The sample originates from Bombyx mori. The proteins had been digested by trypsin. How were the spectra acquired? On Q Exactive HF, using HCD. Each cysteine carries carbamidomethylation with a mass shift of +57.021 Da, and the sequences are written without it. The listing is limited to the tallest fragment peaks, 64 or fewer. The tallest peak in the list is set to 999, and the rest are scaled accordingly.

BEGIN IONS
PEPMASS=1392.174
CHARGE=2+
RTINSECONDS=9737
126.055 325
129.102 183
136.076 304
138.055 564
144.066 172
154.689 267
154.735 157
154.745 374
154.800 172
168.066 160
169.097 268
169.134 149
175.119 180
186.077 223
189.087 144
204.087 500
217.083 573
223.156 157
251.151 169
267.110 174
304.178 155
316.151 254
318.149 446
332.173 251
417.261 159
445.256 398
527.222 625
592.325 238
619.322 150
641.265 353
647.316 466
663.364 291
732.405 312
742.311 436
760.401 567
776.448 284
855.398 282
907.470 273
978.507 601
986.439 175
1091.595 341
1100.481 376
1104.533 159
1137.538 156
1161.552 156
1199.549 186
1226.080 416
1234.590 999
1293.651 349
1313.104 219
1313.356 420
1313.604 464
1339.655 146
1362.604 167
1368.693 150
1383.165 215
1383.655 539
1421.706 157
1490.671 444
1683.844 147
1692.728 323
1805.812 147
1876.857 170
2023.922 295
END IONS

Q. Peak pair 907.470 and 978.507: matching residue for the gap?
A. The peaks are 71.037 apart, matching alanine (A) with residue mass 71.037.

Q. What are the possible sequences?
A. SEVPPHIFAISDGAYVNMLTNHENQ
Est. probability: 99%

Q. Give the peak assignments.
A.
mz,ion
136.076,Imm-Y
189.087,a2+
217.083,b2+
223.156,int. HI-CO
251.151,int. HI
267.110,int. HE
316.151,b3+
332.173,int. PPH
445.256,int. PPHI
527.222,y4+
592.325,int. PPHIF
619.322,a6+
641.265,y5+
647.316,b6+
663.364,int. PPHIFA
732.405,a7+
742.311,y6+
760.401,b7+
855.398,y7+
907.470,b8+
978.507,b9+
986.439,y8+
1091.595,b10+
1100.481,y9+
1137.538,y20++
1199.549,y10+
1226.080,y22-NH3++
1234.590,y22++
1293.651,b12+
1362.604,y11+
1383.165,precursor-H2O++
1383.655,precursor-NH3++
1421.706,b14+
1490.671,y13+
1683.844,b16+
1692.728,y15+
1805.812,y16+
1876.857,y17+
2023.922,y18+

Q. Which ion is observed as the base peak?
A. For m/z 1234.590, the assignment is y22++: the last 22 residues (PPHIFAISDGAYVNMLTNHENQ), charge 2+.

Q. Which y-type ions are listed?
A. y4, y5, y6, y7, y8, y9, y10, y11, y13, y15, y16, y17, y18, y20 and y22.

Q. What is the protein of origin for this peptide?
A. Myosin heavy chain, muscle (A0A8R2LWZ0), residues 150 to 174; the same sequence is also encoded elsewhere (other genes: 26).

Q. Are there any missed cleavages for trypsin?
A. Missed sites: 0.